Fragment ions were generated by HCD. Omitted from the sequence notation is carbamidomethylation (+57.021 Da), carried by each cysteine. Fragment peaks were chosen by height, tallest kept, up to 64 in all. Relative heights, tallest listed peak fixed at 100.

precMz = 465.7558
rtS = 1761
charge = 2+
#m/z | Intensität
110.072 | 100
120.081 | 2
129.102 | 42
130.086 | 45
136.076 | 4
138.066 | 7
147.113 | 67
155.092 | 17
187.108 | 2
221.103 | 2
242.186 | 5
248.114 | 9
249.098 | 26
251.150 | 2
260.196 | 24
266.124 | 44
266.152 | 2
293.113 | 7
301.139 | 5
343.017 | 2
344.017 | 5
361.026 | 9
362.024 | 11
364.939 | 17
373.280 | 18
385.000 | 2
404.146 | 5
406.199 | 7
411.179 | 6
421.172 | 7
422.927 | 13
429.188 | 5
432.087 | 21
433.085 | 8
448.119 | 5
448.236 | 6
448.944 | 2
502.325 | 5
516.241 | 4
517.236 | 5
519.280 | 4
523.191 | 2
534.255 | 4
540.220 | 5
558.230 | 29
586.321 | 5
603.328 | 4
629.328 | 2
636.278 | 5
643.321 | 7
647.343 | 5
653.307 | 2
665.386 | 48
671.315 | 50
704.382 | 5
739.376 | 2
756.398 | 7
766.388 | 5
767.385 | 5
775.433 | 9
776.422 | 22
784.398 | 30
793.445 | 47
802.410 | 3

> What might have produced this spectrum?
HQYELLK, 99%

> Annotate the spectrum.
m/z 110.072: imm H
m/z 129.102: y1-H2O
m/z 130.086: y1-NH3
m/z 136.076: imm Y
m/z 147.113: y1
m/z 242.186: y2-H2O
m/z 248.114: b2-H2O
m/z 249.098: b2-NH3
m/z 260.196: y2
m/z 266.124: b2
m/z 293.113: int(YE)
m/z 373.280: y3
m/z 406.199: int(YEL)
m/z 411.179: b3-H2O
m/z 421.172: int(QYE)
m/z 429.188: b3
m/z 502.325: y4
m/z 519.280: int(YELL)
m/z 534.255: int(QYEL)
m/z 540.220: b4-H2O
m/z 558.230: b4
m/z 643.321: a5
m/z 653.307: b5-H2O
m/z 665.386: y5
m/z 671.315: b5
m/z 756.398: a6
m/z 766.388: b6-H2O
m/z 775.433: y6-H2O
m/z 776.422: y6-NH3
m/z 784.398: b6
m/z 793.445: y6

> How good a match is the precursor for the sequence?
We calculate m/z 465.7558, so the error is 0.0 ppm.